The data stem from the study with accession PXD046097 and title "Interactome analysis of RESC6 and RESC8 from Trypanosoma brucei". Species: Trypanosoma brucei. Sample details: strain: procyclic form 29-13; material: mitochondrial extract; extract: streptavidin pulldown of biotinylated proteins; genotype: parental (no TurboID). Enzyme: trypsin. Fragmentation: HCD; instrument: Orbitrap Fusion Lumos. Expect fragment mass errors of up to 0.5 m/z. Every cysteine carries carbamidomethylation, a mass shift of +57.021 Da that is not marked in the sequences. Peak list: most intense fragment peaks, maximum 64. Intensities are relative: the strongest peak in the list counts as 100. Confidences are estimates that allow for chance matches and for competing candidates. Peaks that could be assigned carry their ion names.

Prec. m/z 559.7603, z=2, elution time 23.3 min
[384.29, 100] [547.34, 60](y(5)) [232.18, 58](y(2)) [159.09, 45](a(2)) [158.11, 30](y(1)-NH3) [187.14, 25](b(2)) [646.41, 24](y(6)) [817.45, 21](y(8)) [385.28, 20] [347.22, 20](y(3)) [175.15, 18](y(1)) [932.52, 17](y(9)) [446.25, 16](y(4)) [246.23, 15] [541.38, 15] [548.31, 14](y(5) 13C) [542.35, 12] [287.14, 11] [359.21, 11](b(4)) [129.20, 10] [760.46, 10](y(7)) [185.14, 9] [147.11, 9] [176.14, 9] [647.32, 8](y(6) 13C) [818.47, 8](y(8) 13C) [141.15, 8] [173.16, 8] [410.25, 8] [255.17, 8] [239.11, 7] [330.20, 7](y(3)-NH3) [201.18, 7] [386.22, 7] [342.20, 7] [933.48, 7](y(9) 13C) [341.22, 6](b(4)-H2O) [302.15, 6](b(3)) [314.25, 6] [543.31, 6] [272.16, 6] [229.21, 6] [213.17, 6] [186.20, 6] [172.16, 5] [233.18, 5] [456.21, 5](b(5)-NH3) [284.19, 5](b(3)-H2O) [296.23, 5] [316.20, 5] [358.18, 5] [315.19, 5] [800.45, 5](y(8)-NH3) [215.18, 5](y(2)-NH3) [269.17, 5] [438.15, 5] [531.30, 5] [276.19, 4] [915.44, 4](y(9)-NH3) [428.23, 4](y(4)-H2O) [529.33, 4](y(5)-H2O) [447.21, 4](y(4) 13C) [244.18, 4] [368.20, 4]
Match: DADGNVTVDGR (0.99)
Chemical formula: C43H71N15O20; Calculated mass: 1117.5000 Da; Mass error: +5.4 ppm; Matched intensity: 55%; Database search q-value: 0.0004; Protein match: Hypoxanthine-guanine phosphoribosyltransferase, putative (Tb10.70.6660, Q38CA1); Position in protein: 15-25; Organism: Trypanosoma brucei; Precursor neutral mass: 1117.506 Da; Order not shown by the fragments: D1-A2